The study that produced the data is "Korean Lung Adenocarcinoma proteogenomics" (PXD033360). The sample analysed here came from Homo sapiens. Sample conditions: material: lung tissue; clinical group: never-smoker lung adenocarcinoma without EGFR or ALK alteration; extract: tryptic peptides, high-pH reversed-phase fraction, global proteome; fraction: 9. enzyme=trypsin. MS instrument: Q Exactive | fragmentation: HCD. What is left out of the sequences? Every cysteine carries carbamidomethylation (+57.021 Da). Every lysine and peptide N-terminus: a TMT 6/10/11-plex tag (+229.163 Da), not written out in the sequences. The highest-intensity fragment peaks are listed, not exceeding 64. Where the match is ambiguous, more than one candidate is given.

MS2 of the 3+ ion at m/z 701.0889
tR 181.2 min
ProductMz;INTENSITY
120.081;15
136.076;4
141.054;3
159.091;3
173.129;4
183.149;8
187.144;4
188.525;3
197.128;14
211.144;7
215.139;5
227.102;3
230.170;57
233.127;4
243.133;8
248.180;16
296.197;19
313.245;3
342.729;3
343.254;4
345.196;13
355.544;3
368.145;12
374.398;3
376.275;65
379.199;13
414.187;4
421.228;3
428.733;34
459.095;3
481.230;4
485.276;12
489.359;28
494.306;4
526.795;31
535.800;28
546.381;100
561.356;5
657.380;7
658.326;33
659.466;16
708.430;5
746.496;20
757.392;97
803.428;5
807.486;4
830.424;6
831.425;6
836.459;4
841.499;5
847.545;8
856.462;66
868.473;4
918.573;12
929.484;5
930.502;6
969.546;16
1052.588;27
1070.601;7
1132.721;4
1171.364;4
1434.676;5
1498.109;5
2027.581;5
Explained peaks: 187.144 is int(IT-CO); 197.128 is int(IT-H2O); 215.139 is int(IT); 230.170 is cleaved tag; 345.196 is b1; 376.275 is y1; 489.359 is y2; 546.381 is y3; 658.326 is b4; 659.466 is y4; 746.496 is y5; 757.392 is b5; 847.545 is y6; 856.462 is b6; 918.573 is y7; 969.546 is b7; 1052.588 is b8-H2O; 1070.601 is b8; 1132.721 is y9
Assignment: DPSEVVITLATSLGLK
Estimated confidence: very strong, 99%
Competing matches: none close
Elemental formula: C89[13C]8H167N19[15N]2O29
Monoisotopic mass: 2100.2448 Da
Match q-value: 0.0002
Protein's organism: Homo sapiens
Neutral mass: 2100.245 Da
Stretches of unproven order: P2-E4